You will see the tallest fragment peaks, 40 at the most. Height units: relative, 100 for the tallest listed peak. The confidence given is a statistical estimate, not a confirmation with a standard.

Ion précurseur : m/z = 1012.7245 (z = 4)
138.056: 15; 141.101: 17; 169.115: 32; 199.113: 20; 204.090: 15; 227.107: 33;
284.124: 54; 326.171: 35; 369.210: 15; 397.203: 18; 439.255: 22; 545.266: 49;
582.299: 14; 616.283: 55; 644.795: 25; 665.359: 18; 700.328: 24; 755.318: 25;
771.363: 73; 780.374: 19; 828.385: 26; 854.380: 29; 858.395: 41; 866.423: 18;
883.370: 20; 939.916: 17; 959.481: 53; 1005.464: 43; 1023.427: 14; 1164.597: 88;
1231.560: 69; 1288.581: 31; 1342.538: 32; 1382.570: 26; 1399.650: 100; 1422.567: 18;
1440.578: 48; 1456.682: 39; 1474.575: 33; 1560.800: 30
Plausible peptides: unidentified

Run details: The sample was sourced from Homo sapiens. The sample: material: amniotic fluid. The digesting enzyme was trypsin. Acquisition was done on Orbitrap Exploris 480.